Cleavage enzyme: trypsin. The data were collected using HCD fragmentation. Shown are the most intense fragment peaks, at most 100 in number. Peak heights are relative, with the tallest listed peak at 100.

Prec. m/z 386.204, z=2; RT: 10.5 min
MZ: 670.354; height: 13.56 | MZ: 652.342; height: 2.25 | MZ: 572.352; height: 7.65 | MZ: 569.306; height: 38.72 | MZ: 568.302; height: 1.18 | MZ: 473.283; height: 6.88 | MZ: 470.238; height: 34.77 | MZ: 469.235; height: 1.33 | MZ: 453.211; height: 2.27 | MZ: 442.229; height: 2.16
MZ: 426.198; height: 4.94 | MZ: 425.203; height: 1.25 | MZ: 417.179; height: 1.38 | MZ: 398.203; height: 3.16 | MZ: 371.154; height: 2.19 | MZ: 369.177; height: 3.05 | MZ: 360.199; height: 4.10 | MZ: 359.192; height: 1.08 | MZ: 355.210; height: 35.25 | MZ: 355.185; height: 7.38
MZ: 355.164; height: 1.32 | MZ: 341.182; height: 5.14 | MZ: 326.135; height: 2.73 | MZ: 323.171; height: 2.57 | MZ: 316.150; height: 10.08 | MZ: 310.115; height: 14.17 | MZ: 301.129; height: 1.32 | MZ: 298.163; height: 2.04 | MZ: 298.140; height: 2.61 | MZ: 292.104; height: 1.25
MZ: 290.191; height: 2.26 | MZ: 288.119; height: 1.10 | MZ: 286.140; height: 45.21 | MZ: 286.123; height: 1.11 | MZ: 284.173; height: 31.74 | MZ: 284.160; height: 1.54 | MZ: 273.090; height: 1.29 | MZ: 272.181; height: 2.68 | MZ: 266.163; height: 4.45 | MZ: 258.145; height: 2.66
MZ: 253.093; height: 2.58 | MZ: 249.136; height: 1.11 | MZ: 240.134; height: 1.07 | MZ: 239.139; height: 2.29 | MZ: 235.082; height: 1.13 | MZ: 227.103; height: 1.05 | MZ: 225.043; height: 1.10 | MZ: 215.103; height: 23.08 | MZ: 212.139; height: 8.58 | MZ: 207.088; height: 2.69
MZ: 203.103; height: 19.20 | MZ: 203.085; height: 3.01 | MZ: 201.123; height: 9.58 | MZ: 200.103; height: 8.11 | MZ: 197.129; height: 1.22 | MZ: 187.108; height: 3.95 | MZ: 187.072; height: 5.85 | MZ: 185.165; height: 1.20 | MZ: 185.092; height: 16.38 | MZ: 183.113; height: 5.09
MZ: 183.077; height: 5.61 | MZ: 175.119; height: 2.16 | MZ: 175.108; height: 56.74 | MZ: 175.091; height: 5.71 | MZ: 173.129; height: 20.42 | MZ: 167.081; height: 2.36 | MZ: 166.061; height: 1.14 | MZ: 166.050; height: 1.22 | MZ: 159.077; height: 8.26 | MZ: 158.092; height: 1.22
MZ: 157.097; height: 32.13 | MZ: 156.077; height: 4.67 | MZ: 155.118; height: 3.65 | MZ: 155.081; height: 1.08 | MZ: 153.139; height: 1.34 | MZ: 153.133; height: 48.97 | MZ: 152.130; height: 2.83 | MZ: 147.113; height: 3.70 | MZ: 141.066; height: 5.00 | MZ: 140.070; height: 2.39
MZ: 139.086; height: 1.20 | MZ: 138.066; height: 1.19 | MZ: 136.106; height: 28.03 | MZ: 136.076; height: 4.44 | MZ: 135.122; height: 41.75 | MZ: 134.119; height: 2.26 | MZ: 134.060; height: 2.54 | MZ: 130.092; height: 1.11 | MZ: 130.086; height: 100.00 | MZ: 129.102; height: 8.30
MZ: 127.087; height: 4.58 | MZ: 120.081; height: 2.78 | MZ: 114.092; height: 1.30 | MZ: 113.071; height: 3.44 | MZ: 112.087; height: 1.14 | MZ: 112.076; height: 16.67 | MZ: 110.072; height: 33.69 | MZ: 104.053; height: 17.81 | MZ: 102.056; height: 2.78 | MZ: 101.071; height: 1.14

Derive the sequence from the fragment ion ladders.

Neutral mass 770.393 Da (precursor m/z 386.204, 2+).

y ions read from the C-terminal end; the starting point is water plus a proton (19.018):
y1 153.133: +134.115 = K(+6.02)
y2 284.173: +131.040 = M
y3 355.210: +71.037 = A
y4 470.238: +115.028 = D
y5 569.306: +99.068 = V
y6 670.354: +101.048 = T
Intact peptide (MH+) less the final y ion: 101.05 = T

TTVDAMK(+6.02) is the matched peptide, and its calculated mass is 770.394 Da.

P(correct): 99%
Peak identities: Imm-M at 104.05, y1-H2O at 135.12, y1-NH3 at 136.11, y1 at 153.13, a2 at 175.11, b2-H2O at 185.09, b2 at 203.10, y2-H2O at 266.16, b3-H2O at 284.16, y2 at 284.17, internal-VDA at 286.14, internal-TVD-H2O at 298.14, internal-TVD at 316.15, y3 at 355.21, internal-VDAM at 417.18, y4-NH3 at 453.21, y4 at 470.24, y5 at 569.31, y6-H2O at 652.34, y6 at 670.35